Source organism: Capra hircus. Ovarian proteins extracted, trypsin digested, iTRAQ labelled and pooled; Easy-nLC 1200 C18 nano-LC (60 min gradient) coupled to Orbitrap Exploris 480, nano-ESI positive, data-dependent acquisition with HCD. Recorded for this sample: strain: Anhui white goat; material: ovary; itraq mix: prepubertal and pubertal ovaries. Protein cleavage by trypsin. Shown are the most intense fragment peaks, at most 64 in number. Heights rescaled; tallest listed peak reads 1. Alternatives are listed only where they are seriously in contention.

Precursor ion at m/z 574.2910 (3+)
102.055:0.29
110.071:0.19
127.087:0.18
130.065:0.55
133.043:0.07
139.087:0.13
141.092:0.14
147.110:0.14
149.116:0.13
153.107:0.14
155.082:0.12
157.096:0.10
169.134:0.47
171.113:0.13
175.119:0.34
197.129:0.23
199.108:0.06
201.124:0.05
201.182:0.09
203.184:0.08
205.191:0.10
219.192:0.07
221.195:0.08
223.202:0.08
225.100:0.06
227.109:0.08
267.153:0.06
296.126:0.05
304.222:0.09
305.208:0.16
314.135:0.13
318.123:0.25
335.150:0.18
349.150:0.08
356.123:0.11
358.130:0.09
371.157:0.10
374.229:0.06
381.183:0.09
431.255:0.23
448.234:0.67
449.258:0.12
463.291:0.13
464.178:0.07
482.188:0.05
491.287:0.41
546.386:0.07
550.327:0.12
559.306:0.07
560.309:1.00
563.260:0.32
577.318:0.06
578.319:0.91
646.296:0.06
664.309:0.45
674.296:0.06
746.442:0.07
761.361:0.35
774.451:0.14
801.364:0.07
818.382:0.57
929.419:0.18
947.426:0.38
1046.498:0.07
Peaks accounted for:
  102.055 E immonium
  127.087 GP-CO internal
  133.043 C(cam) immonium
  155.082 GP internal
  169.134 PV-CO internal
  171.113 PT-CO internal
  175.119 y1
  197.129 PV internal
  199.108 PT internal
  296.126 PTD-H2O internal
  314.135 PTD internal
  318.123 y2-NH3
  335.150 y2
  371.157 GPTD internal
  381.183 y6 2+
  448.234 y3
  491.287 b1
  550.327 a2
  560.309 b2-H2O
  563.260 y4
  578.319 b2
  646.296 y5-H2O
  664.309 y5
  761.361 y6
  774.451 b4
  818.382 y7
  929.419 y8-H2O
  947.426 y8
  1046.498 y9
First choice: (itraq8)-WSPVEGPTDIC(cam)R
Estimated confidence: 0.99
Calculated monoisotopic mass: 1719.8557 Da
Matched intensity: 68%
Cleavages seen: 11 of 11
Protein match: Zona pellucida sperm-binding protein 3 (ZP3, A0A452FKU4)
Order not shown by the fragments: none